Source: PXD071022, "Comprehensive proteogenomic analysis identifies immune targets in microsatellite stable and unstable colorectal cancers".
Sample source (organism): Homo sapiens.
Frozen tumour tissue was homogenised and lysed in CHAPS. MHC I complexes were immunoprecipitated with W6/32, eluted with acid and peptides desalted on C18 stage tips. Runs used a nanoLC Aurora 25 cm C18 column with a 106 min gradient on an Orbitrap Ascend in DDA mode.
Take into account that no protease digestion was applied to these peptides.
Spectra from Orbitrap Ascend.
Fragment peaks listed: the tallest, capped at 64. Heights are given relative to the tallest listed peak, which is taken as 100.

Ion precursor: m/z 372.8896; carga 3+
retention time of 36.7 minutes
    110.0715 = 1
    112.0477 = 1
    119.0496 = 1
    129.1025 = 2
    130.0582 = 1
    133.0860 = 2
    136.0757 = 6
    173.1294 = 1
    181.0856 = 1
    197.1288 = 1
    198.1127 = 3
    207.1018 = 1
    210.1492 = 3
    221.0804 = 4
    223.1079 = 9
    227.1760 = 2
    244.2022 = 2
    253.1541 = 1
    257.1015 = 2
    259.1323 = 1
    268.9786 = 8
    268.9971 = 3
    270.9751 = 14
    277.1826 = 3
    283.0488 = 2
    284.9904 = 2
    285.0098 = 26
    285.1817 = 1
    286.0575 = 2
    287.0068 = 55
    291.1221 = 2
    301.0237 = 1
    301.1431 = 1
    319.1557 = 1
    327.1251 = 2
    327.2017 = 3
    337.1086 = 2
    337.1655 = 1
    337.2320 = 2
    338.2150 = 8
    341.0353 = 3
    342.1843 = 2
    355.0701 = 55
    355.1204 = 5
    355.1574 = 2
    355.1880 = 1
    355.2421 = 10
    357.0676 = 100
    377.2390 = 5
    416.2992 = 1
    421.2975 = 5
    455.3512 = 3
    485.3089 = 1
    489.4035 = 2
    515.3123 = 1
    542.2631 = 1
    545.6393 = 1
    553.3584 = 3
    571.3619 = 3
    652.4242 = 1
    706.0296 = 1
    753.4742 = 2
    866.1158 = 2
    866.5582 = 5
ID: SYLTVHKRI - 0.90
Chemical formula: C51H85N15O13 | Calculated mass: 1115.6451 Da | Precursor error: +1.6 ppm | Matched intensity: 10% | Backbone bonds with an ion: 6 of 8 | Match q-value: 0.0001
Marked peaks:
    110.0715 = 1 [Imm-H]
    112.0477 = 1 [unassigned]
    119.0496 = 1 [unassigned]
    129.1025 = 2 [unassigned]
    130.0582 = 1 [unassigned]
    133.0860 = 2 [unassigned]
    136.0757 = 6 [Imm-Y]
    173.1294 = 1 [unassigned]
    181.0856 = 1 [unassigned]
    197.1288 = 1 [unassigned]
    198.1127 = 3 [unassigned]
    207.1018 = 1 [unassigned]
    210.1492 = 3 [unassigned]
    221.0804 = 4 [unassigned]
    223.1079 = 9 [a2]
    227.1760 = 2 [unassigned]
    244.2022 = 2 [unassigned]
    253.1541 = 1 [unassigned]
    257.1015 = 2 [unassigned]
    259.1323 = 1 [unassigned]
    268.9786 = 8 [unassigned]
    268.9971 = 3 [unassigned]
    270.9751 = 14 [unassigned]
    277.1826 = 3 [y4++]
    283.0488 = 2 [unassigned]
    284.9904 = 2 [unassigned]
    285.0098 = 26 [unassigned]
    285.1817 = 1 [unassigned]
    286.0575 = 2 [unassigned]
    287.0068 = 55 [unassigned]
    291.1221 = 2 [unassigned]
    301.0237 = 1 [unassigned]
    301.1431 = 1 [unassigned]
    319.1557 = 1 [unassigned]
    327.1251 = 2 [unassigned]
    327.2017 = 3 [unassigned]
    337.1086 = 2 [unassigned]
    337.1655 = 1 [unassigned]
    337.2320 = 2 [unassigned]
    338.2150 = 8 [unassigned]
    341.0353 = 3 [unassigned]
    342.1843 = 2 [unassigned]
    355.0701 = 55 [unassigned]
    355.1204 = 5 [unassigned]
    355.1574 = 2 [unassigned]
    355.1880 = 1 [unassigned]
    355.2421 = 10 [unassigned]
    357.0676 = 100 [unassigned]
    377.2390 = 5 [y6++]
    416.2992 = 1 [y3]
    421.2975 = 5 [unassigned]
    455.3512 = 3 [unassigned]
    485.3089 = 1 [unassigned]
    489.4035 = 2 [unassigned]
    515.3123 = 1 [y8++]
    542.2631 = 1 [unassigned]
    545.6393 = 1 [unassigned]
    553.3584 = 3 [y4]
    571.3619 = 3 [unassigned]
    652.4242 = 1 [y5]
    706.0296 = 1 [unassigned]
    753.4742 = 2 [y6]
    866.1158 = 2 [unassigned]
    866.5582 = 5 [y7]